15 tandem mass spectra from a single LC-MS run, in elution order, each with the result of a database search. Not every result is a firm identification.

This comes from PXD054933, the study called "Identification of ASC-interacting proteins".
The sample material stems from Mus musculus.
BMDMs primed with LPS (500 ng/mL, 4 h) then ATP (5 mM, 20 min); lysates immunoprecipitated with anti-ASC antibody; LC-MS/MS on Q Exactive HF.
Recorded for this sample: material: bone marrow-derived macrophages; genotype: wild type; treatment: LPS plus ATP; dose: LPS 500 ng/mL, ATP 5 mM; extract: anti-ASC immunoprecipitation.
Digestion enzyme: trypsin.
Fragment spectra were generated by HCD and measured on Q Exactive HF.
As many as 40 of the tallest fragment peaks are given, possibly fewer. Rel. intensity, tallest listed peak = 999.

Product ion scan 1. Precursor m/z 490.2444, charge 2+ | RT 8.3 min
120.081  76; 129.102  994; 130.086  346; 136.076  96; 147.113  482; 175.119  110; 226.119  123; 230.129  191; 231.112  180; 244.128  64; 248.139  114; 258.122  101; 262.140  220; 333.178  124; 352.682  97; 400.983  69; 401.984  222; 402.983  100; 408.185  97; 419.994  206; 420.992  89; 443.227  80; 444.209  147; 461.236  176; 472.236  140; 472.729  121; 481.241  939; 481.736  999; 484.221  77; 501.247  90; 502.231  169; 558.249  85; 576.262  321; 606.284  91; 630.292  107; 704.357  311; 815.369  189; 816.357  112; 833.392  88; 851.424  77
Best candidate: QFKDQADK
Certainty: very high, 99%
Mods: none
Precursor mass error: -2.9 ppm
Bond coverage: 7 of 7
Source protein: Myosin-9 (Myh9, Q8VDD5)
Annotated peaks: 120.081 (imm(F)), 129.102 (y1-H2O), 130.086 (y1-NH3), 147.113 (y1), 244.128 (y2-H2O), 248.139 (a2), 258.122 (b2-H2O), 262.140 (y2), 333.178 (y3), 352.682 (y6++), 408.185 (b7-H2O++), 443.227 (y4-H2O), 444.209 (y4-NH3), 461.236 (y4), 481.241 (p-H2O++), 481.736 (p-NH3++), 501.247 (b4-H2O), 502.231 (b4-NH3), 558.249 (y5-H2O), 576.262 (y5), 630.292 (b5-NH3), 704.357 (y6), 815.369 (b7-H2O), 816.357 (b7-NH3), 851.424 (y7)

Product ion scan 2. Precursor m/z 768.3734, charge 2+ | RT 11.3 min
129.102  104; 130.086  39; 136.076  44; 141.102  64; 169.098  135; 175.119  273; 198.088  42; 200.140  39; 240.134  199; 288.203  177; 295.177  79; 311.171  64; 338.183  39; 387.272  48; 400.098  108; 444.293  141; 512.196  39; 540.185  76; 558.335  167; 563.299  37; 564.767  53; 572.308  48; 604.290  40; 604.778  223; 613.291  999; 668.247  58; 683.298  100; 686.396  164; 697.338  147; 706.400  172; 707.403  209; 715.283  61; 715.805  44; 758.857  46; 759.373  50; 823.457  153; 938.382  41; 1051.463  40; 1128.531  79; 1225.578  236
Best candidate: AAPAPPGC[+47.9847]HQNGVIR
Certainty: low, 40%
Annotated peaks: 141.102 (internal AP-CO), 169.098 (internal AP), 175.119 (y1), 240.134 (b3), 288.203 (y2), 311.171 (b4), 387.272 (y3), 444.293 (y4), 540.185 (internal PPGC[+47.9847]H), 558.335 (y5), 564.767 (y10++), 604.778 (y11-NH3++), 613.291 (y11++), 668.247 (internal PPGC[+47.9847]HQ), 686.396 (y6), 697.338 (y13++), 759.373 (p-H2O++), 823.457 (y7), 1128.531 (y10), 1225.578 (y11)

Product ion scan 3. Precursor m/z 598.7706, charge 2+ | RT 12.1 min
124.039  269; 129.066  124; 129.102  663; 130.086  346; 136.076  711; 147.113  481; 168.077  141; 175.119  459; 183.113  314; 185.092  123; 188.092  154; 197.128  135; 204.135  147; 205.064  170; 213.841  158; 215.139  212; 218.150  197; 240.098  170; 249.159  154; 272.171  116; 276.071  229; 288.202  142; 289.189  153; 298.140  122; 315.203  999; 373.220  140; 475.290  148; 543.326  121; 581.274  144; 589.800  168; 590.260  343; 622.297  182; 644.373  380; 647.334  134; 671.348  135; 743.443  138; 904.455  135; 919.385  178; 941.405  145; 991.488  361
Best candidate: GM[+15.9949]SC[+58.0055]VTAVTPR at M+1
Certainty: high, 90%
Source protein: TRAF family member-associated NF-kappa-B activator (Tank, P70347)
Annotated peaks: 175.119 (y1), 205.064 (b2), 272.171 (y2), 373.220 (y3), 543.326 (y5), 644.373 (y6), 743.443 (y7), 904.455 (y8), 991.488 (y9)

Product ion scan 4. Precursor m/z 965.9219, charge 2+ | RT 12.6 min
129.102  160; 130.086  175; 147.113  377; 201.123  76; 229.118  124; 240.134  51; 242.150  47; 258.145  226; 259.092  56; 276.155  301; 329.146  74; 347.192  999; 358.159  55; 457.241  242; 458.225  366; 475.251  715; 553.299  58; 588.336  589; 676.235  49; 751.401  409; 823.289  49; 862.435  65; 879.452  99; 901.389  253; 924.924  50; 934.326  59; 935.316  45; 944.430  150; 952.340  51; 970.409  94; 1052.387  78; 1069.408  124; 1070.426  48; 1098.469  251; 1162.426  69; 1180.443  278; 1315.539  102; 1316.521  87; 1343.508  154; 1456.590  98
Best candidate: VEEEEERC[+47.9847]QYLQAEK
Certainty: low, 40%
Annotated peaks: 129.102 (y1-H2O), 130.086 (y1-NH3), 147.113 (y1), 201.123 (a2), 229.118 (b2), 242.150 (internal LQ), 258.145 (y2-H2O), 259.092 (internal EE), 276.155 (y2), 329.146 (internal QAE), 347.192 (y3), 358.159 (b3), 457.241 (y4-H2O), 458.225 (y4-NH3), 475.251 (y4), 588.336 (y5), 751.401 (y6), 862.435 (y7-NH3), 879.452 (y7), 901.389 (b7), 1052.387 (b8), 1162.426 (b9-H2O), 1180.443 (b9), 1343.508 (b10), 1456.590 (b11)

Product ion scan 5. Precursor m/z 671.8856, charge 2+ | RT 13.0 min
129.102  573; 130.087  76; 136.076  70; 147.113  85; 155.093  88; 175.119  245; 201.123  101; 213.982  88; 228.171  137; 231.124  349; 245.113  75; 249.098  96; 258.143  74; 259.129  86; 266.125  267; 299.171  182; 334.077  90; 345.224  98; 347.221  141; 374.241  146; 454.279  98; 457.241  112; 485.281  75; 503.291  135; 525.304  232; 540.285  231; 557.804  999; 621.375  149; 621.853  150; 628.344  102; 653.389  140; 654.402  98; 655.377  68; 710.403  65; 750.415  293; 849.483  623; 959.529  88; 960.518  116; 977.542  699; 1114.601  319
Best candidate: VKHQVEYLGLR at M+1
Certainty: very high, 99%
Mods: none
Bond coverage: 8 of 10
Source protein: Unconventional myosin-If (Myo1f, P70248)
Annotated peaks: 136.076 (imm(Y)), 175.119 (y1), 228.171 (b2), 266.125 (internal HQ), 345.224 (y3), 347.221 (b3-H2O), 557.804 (y9++), 621.375 (y5), 621.853 (y10++), 750.415 (y6), 849.483 (y7), 959.529 (y8-H2O), 960.518 (y8-NH3), 977.542 (y8), 1114.601 (y9)

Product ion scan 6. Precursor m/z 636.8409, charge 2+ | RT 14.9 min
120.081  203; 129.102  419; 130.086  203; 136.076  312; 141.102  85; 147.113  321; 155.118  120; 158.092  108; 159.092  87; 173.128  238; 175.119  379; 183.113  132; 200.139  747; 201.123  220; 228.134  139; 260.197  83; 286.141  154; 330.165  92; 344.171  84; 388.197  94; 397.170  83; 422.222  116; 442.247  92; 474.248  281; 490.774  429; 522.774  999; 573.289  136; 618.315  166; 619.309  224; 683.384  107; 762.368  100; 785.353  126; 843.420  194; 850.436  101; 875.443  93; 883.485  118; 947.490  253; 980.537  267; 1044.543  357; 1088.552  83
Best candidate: NIPPSDM(ox)IQIK at M+1
Certainty: very high, 99%
Mods: oxidation on M7
Bond coverage: 5 of 10
Source protein: Unconventional myosin-Ig (Myo1g, Q5SUA5)
Annotated peaks: 129.102 (y1-H2O), 130.086 (y1-NH3), 147.113 (y1), 200.139 (a2), 228.134 (b2), 260.197 (y2), 397.170 (internal PPSD), 442.247 (y8-CH4SO++), 474.248 (y8++), 490.774 (y9-CH4SO++), 522.774 (y9++), 850.436 (y7), 883.485 (y8-CH4SO), 947.490 (y8), 980.537 (y9-CH4SO), 1044.543 (y9)

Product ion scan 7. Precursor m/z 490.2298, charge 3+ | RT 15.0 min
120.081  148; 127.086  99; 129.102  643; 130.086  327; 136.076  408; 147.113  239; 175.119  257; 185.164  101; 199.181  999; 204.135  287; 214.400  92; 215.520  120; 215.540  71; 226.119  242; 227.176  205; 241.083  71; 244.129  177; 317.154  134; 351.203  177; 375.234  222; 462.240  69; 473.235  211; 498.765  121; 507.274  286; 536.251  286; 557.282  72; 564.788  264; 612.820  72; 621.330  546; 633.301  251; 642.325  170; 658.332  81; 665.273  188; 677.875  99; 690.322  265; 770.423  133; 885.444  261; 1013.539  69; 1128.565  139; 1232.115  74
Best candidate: KDYEEIGPSIC[+58.0055]R at M+1
Certainty: high, 90%
Source protein: Actin-related protein 3 (Actr3, Q99JY9)
Annotated peaks: 136.076 (imm(Y)), 175.119 (y1), 226.119 (b2-H2O), 244.129 (b2), 317.154 (y5++), 536.251 (y4), 633.301 (y5), 665.273 (b5), 690.322 (y6)

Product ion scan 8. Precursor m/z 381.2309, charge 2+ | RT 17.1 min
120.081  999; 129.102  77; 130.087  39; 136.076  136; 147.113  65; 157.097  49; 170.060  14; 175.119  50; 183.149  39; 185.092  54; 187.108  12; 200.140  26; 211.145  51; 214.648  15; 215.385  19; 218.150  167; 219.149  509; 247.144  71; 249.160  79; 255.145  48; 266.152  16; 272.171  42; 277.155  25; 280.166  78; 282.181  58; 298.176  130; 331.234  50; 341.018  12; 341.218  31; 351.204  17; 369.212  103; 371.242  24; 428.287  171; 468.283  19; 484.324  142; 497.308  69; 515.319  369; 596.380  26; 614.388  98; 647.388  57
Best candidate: FVSPLAK
Certainty: very high, 99%
Mods: none
Precursor mass error: -1.4 ppm
Bond coverage: 6 of 6
Annotated peaks: 120.081 (imm(F)), 129.102 (y1-H2O), 130.087 (y1-NH3), 147.113 (y1), 157.097 (internal SP-CO), 183.149 (internal PL-CO), 185.092 (internal SP), 187.108 (internal VS), 200.140 (y2-H2O), 211.145 (internal PL), 214.648 (y4++), 218.150 (y2), 219.149 (a2), 247.144 (b2), 249.160 (y5-H2O++), 280.166 (internal SPL-H2O), 282.181 (internal PLA), 298.176 (internal SPL), 331.234 (y3), 369.212 (internal SPLA), 428.287 (y4), 497.308 (y5-H2O), 515.319 (y5), 596.380 (y6-H2O), 614.388 (y6)

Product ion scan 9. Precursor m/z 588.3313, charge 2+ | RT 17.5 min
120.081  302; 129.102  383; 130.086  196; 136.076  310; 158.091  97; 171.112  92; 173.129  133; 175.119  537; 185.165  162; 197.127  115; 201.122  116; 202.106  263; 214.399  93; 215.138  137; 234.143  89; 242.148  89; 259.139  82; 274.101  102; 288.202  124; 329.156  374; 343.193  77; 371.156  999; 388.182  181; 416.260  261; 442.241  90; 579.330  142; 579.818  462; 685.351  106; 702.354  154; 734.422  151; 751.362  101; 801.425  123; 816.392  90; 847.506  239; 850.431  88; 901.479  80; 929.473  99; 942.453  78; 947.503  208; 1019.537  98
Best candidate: RGDLP(ox)FVVTR
Certainty: moderate, 75%
Annotated peaks: 120.081 (imm(F)), 158.091 (y1-NH3), 175.119 (y1), 259.139 (y2-NH3), 329.156 (b3), 442.241 (b4), 579.330 (p-H2O++), 579.818 (p-NH3++), 702.354 (b6), 734.422 (y6), 801.425 (b7), 847.506 (y7), 1019.537 (y9)

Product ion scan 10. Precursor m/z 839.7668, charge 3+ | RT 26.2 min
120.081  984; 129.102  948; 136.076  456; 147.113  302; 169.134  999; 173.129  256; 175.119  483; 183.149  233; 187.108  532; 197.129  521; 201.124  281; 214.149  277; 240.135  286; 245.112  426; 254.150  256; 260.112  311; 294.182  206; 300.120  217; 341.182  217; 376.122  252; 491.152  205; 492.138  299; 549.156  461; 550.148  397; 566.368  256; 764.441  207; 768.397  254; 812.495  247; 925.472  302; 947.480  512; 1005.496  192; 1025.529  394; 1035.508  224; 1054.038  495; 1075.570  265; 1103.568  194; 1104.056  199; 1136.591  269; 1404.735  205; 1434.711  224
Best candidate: unknown

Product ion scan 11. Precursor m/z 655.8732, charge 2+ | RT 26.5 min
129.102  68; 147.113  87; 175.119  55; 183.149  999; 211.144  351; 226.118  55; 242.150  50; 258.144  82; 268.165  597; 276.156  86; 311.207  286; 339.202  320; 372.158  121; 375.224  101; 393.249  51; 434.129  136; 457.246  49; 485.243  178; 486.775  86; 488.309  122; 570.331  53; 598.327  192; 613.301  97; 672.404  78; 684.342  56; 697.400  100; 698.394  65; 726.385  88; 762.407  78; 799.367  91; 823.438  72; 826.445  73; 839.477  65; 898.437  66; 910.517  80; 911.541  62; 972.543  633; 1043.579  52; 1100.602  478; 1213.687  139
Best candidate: PLGAPLC[+58.0055]IIVEK
Certainty: high, 90%
Source protein: Dihydrolipoyllysine-residue acetyltransferase component of pyruvate dehydrogenase complex, mitochondrial (Dlat, Q8BMF4)
Annotated peaks: 129.102 (y1-H2O), 147.113 (y1), 183.149 (a2), 211.144 (b2), 226.118 (internal GAP), 242.150 (internal LGA), 258.144 (y2-H2O), 268.165 (b3), 276.156 (y2), 311.207 (a4), 339.202 (b4), 372.158 (internal PLC[+58.0055]), 375.224 (y3), 485.243 (internal PLC[+58.0055]I), 486.775 (y8++), 488.309 (y4), 598.327 (internal PLC[+58.0055]II), 697.400 (internal PLC[+58.0055]IIV), 762.407 (y6), 823.438 (b8), 972.543 (y8), 1043.579 (y9), 1100.602 (y10), 1213.687 (y11)

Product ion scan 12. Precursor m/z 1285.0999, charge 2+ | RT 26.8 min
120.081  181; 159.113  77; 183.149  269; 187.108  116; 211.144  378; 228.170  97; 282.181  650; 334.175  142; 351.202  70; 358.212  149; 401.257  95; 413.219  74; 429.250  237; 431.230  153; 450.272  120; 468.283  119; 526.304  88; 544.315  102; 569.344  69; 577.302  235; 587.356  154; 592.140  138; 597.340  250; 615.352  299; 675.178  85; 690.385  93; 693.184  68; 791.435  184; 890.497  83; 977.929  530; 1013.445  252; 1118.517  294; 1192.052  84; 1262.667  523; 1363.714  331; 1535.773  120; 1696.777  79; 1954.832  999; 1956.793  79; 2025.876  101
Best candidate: SVFPLAPC[+58.0055]C[+58.0055]GDTPSSTVTLGC[+58.0055]LVK
Certainty: high, 90%
Annotated peaks: 120.081 (imm(F)), 159.113 (a2), 183.149 (internal PL-CO), 187.108 (b2), 211.144 (internal PL), 228.170 (y2-H2O), 282.181 (internal PLA), 334.175 (b3), 358.212 (internal FPL), 413.219 (b4-H2O), 429.250 (internal FPLA), 431.230 (b4), 526.304 (b5-H2O), 544.315 (b5), 577.302 (y5), 587.356 (a6), 592.140 (internal PC[+58.0055]C[+58.0055]GD), 597.340 (b6-H2O), 615.352 (b6), 690.385 (y6), 693.184 (internal PC[+58.0055]C[+58.0055]GDT), 791.435 (y7), 890.497 (y8), 977.929 (y18++), 1013.445 (y19++), 1118.517 (y21++), 1192.052 (y22++), 1262.667 (y12), 1363.714 (y13), 1535.773 (y15), 1696.777 (y16), 1954.832 (y18), 2025.876 (y19)

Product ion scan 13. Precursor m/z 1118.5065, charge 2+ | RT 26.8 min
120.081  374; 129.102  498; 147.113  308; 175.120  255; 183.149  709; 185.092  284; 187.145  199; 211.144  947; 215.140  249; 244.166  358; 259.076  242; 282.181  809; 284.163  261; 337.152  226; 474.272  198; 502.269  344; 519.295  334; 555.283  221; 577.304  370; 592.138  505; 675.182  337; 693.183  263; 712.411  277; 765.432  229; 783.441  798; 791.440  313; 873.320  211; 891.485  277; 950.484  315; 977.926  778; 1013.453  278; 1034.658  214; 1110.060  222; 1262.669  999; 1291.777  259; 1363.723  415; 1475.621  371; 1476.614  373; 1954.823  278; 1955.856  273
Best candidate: PLAPC[+58.0055]C[+58.0055]GDTPSSTVTLGC[+58.0055]LVK
Certainty: high, 90%
Annotated peaks: 129.102 (y1-H2O), 147.113 (y1), 183.149 (a2), 185.092 (internal PS), 187.145 (internal TL-CO), 211.144 (b2), 215.140 (internal TL), 259.076 (internal PC[+58.0055]), 282.181 (b3), 502.269 (y4-H2O), 577.304 (y5), 592.138 (internal PC[+58.0055]C[+58.0055]GD), 693.183 (internal PC[+58.0055]C[+58.0055]GDT), 791.440 (y7), 873.320 (b8), 977.926 (y18++), 1013.453 (y19++), 1262.669 (y12), 1363.723 (y13), 1954.823 (y18)

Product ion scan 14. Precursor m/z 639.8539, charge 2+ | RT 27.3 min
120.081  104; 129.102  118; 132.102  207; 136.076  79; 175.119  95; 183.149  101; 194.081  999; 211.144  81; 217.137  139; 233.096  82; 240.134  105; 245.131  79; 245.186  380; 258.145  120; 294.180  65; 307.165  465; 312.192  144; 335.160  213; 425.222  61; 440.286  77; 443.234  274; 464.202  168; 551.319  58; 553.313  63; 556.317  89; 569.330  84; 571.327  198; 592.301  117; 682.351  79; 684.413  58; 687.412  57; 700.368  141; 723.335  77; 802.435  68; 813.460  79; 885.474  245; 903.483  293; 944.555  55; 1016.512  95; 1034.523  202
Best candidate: unidentified

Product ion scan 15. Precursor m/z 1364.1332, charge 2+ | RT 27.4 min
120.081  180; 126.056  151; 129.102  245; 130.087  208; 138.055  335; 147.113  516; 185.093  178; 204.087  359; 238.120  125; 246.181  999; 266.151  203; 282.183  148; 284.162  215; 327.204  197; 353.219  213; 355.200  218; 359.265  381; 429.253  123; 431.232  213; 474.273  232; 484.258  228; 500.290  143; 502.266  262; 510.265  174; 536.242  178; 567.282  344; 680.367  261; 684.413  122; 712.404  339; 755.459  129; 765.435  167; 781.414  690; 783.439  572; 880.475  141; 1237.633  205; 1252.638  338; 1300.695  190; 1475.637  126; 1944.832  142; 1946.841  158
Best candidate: APSVFPLAPC[+58.0055]C[+58.0055]GDTPSSTVTLGC[+47.9847]LVK
Certainty: low, 40%
Annotated peaks: 120.081 (imm(F)), 129.102 (y1-H2O), 130.087 (y1-NH3), 147.113 (y1), 185.093 (internal PS), 238.120 (b3-H2O), 246.181 (y2), 266.151 (internal PSV-H2O), 282.183 (internal PLA), 284.162 (internal PSV), 327.204 (a4), 355.200 (b4), 359.265 (y3), 429.253 (internal FPLA), 431.232 (internal PSVF), 474.273 (a5), 484.258 (b5-H2O), 502.266 (b5), 510.265 (y4), 567.282 (y5), 680.367 (y6), 684.413 (a7), 712.404 (b7), 765.435 (b8-H2O), 781.414 (y7), 783.439 (b8), 1252.638 (y12), 1475.637 (b14), 1944.832 (y18), 1946.841 (b19)